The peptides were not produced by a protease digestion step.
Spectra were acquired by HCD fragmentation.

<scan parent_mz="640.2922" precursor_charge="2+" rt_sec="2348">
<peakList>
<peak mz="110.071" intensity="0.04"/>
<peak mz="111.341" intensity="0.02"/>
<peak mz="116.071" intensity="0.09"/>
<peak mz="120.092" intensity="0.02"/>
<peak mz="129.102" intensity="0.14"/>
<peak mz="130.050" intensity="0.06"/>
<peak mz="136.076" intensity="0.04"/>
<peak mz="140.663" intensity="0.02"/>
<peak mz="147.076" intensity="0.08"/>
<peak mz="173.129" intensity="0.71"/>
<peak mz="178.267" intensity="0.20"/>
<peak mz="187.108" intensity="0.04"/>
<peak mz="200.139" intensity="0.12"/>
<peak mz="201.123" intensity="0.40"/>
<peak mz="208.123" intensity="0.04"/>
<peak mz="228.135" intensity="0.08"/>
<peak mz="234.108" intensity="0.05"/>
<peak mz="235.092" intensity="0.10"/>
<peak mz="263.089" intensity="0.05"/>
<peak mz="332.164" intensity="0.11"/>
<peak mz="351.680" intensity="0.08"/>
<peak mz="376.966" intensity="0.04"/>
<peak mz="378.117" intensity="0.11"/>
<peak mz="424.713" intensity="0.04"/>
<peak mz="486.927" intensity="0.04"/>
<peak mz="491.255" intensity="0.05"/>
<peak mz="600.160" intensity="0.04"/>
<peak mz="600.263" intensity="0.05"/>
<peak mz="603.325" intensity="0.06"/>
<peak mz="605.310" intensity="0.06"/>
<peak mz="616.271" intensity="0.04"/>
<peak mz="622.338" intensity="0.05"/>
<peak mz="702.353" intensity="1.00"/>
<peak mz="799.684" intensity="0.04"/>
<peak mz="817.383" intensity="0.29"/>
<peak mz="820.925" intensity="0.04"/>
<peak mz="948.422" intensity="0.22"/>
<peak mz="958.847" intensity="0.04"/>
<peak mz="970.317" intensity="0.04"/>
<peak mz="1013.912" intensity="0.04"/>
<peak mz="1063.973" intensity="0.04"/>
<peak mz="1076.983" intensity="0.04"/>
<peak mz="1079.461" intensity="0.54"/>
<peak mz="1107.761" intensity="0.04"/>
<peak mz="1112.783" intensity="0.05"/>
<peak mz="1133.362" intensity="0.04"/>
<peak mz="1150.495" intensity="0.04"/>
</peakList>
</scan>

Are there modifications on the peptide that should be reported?
No modification to report.

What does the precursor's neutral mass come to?
Evaluating 2 × (m/z − 1.00728) gives 1278.570 Da.

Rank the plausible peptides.
TVMMDPNSTQR
Posterior probability: 99%

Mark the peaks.
y4 (491.255); y6 (702.353); y6²⁺ (351.680); y7 (817.383); y8 (948.422); y9 (1079.461); b2 (201.123); b3 (332.164); a2 (173.129); int(MM-CO) (235.092); int(MM) (263.089); int(MMD) (378.117)

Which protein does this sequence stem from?
Exportin-5 (XPO5, Q9HAV4), residues 18 to 28.

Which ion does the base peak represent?
For m/z 702.353, the assignment is y6: the last 6 residues (PNSTQR), charge 1+.